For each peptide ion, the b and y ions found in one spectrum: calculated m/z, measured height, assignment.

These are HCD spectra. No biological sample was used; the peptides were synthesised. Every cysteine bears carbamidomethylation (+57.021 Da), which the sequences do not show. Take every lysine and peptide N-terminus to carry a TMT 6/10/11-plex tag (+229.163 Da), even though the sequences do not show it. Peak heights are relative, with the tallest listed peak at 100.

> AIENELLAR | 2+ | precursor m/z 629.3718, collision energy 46
[175.119, 100] (y1)
[246.156, 14] (y2)
[301.207, 64] (b1)
[359.240, 7] (y3)
[414.291, 41] (b2)
[472.324, 27] (y4)
[543.334, 53] (b3)
[601.367, 4] (y5)
[657.377, 66] (b4)
[715.410, 14] (y6)
[786.419, 72] (b5)
[844.452, 7] (y7)
[899.504, 12] (b6)
[957.536, 7] (y8)

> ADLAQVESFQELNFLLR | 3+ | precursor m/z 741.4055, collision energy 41
[175.119, 42] (y1)
[288.203, 14] (y2)
[401.287, 8] (y3)
[416.234, 41] (b2)
[529.318, 60] (b3)
[548.355, 7] (y4)
[600.355, 75] (b4)
[662.398, 19] (y5)
[728.414, 100] (b5)
[775.482, 25] (y6)
[827.482, 19] (b6)
[904.525, 21] (y7)
[956.525, 9] (b7)
[1032.584, 16] (y8)
[1043.557, 4] (b8)
[1179.652, 7] (y9)
[1266.684, 14] (y10)
[1395.727, 5] (y11)

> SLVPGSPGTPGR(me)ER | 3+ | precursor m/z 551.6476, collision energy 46
[175.119, 22] (y1)
[266.154, 2] (y4++)
[304.162, 3] (y2)
[314.680, 15] (y5++)
[317.202, 49] (b1)
[365.204, 1] (y6++)
[430.286, 100] (b2)
[442.241, 12] (y8++)
[485.757, 4] (y9++)
[514.268, 8] (y10++)
[529.355, 88] (b3)
[562.794, 14] (y11++)
[612.328, 7] (y12++)
[626.407, 2] (b4)
[628.353, 9] (y5)
[683.429, 16] (b5)
[770.461, 7] (b6)
[786.422, 2] (y7)
[883.474, 4] (y8)
[1027.528, 2] (y10)
[1124.581, 4] (y11)

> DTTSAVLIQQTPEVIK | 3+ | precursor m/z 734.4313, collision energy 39
[345.197, 5] (b1)
[376.276, 52] (y1)
[407.765, 7] (y5++)
[489.360, 41] (y2)
[547.292, 5] (b3)
[588.428, 27] (y3)
[634.325, 14] (b4)
[705.362, 63] (b5)
[717.471, 9] (y4)
[804.430, 100] (b6)
[814.524, 82] (y5)
[915.571, 16] (y6)
[917.514, 78] (b7)
[1030.598, 18] (b8)
[1043.630, 7] (y7)
[1158.657, 5] (b9)
[1171.688, 4] (y8)

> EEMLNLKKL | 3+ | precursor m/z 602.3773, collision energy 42
[359.213, 69] (b1)
[423.812, 10] (y3++)
[480.355, 16] (y4++)
[488.255, 100] (b2)
[489.360, 66] (y2)
[537.376, 25] (y5++)
[593.918, 20] (y6++)
[619.296, 81] (b3)
[658.886, 29] (b7++)
[659.438, 25] (y7++)
[723.960, 27] (y8++)
[732.380, 50] (b4)
[846.423, 64] (b5)
[846.618, 17] (y3)
[959.507, 31] (b6)
[959.702, 4] (y4)
[1073.745, 14] (y5)
[1186.829, 4] (y6)

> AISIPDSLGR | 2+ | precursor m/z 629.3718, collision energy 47
[175.119, 55] (y1)
[232.140, 12] (y2)
[301.207, 81] (b1)
[379.214, 1] (y7++)
[414.291, 47] (b2)
[432.257, 100] (y4)
[501.323, 94] (b3)
[547.283, 3] (y5)
[614.407, 27] (b4)
[644.336, 18] (y6)
[757.420, 2] (y7)
[826.487, 9] (b6)
[844.452, 6] (y8)
[913.519, 2] (b7)
[957.536, 3] (y9)

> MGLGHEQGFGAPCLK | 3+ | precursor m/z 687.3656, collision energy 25
[363.202, 5] (b5++)
[373.725, 43] (y4++)
[376.276, 7] (y1)
[409.244, 4] (y5++)
[427.723, 11] (b6++)
[489.360, 5] (y2)
[491.753, 24] (b7++)
[520.263, 26] (b8++)
[531.316, 1] (b3)
[588.338, 3] (b4)
[593.797, 24] (b9++)
[603.829, 3] (y9++)
[622.308, 55] (b10++)
[649.390, 4] (y3)
[657.827, 100] (b11++)
[668.350, 2] (y10++)
[706.353, 1] (b12++)
[725.397, 6] (b5)
[746.443, 92] (y4)
[786.368, 3] (b13++)
[817.480, 8] (y5)
[842.910, 2] (b14++)
[854.439, 7] (b6)
[874.502, 22] (y6)
[982.498, 2] (b7)
[1021.570, 5] (y7)
[1039.519, 1] (b8)
[1078.592, 9] (y8)
[1186.588, 1] (b9)
[1206.650, 2] (y9)
[1243.609, 2] (b10)
[1314.646, 12] (b11)

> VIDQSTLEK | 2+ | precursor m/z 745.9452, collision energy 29
[329.239, 53] (b1)
[376.276, 34] (y1)
[442.323, 27] (b2)
[505.318, 13] (y2)
[557.350, 100] (b3)
[618.402, 12] (y3)
[685.408, 16] (b4)
[719.450, 15] (y4)
[772.440, 10] (b5)
[806.482, 21] (y5)
[873.488, 10] (b6)
[934.541, 75] (y6)
[986.572, 11] (b7)
[1049.568, 32] (y7)
[1115.615, 27] (b8)
[1162.652, 52] (y8)

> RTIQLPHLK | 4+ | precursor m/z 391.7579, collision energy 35
[193.639, 2] (b1++)
[244.163, 4] (b2++)
[300.705, 8] (b3++)
[313.713, 8] (y3++)
[359.224, 4] (b7+++)
[362.239, 6] (y4++)
[364.734, 100] (b4++)
[376.276, 71] (y1)
[421.276, 71] (b5++)
[469.803, 30] (b6++)
[487.319, 1] (b2)
[489.360, 61] (y2)
[538.332, 10] (b7++)
[600.403, 3] (b3)
[626.419, 9] (y3)
[723.471, 4] (y4)
[728.462, 14] (b4)
[841.546, 10] (b5)

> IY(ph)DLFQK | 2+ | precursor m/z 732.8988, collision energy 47
[343.254, 65] (b1)
[376.276, 60] (y1)
[504.334, 32] (y2)
[586.284, 17] (b2)
[651.403, 20] (y3)
[701.311, 100] (b3)
[764.487, 12] (y4)
[814.395, 14] (b4)
[879.514, 3] (y5)
[961.463, 6] (b5)
[1089.522, 2] (b6)